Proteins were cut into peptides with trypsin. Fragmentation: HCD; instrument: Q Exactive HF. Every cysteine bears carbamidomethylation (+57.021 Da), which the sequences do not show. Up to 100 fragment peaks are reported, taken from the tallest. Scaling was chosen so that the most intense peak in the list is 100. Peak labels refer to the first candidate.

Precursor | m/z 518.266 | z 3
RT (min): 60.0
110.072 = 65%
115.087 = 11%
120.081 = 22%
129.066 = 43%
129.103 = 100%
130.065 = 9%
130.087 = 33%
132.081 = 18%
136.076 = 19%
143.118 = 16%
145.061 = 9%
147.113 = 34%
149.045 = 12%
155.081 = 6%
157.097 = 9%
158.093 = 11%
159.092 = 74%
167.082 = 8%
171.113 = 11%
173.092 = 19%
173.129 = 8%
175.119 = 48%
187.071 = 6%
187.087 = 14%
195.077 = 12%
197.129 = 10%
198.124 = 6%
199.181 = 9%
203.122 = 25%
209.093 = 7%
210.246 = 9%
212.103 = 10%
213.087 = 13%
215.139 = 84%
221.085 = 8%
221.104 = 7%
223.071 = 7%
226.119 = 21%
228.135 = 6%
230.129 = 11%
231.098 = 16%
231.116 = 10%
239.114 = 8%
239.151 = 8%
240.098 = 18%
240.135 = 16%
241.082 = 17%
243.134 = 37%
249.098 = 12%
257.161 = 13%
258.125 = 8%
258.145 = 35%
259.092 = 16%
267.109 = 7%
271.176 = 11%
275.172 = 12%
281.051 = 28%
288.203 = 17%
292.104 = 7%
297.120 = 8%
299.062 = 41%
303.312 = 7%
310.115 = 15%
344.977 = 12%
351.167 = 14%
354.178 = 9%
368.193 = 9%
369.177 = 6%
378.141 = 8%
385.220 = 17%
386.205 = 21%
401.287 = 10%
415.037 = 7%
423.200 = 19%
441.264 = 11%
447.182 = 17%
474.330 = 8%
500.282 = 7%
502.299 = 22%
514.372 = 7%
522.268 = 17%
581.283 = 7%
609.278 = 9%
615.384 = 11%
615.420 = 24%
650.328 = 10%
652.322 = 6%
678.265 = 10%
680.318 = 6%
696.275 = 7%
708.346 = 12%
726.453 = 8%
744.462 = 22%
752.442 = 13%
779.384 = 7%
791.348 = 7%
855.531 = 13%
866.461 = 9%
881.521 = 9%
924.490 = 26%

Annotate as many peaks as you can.
147.11 y1; 275.17 y2; 502.30 y4; 615.38 y5; 752.44 y6; 924.49 y8; 243.13 b2; 129.10 y1-H2O; 130.09 y1-NH3; 257.16 y2-H2O; 258.15 y2-NH3; 385.22 y3-H2O; 386.21 y3-NH3; 215.14 a2; 310.12 internal GDH; 423.20 internal GDHL; 110.07 H immonium; 159.09 W immonium

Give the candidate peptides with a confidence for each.
LEEAWGDHLVQQK, 0.99

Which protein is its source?
Intraflagellar transport protein 172 homolog (Ift172, Q6VH22), residues 856 to 868.

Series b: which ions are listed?
b2.

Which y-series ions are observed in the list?
y1, y2, y4, y5, y6 and y8.

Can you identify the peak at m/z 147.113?
The signal at m/z 147.113 is annotated y1: the last residue (K), charge 1+.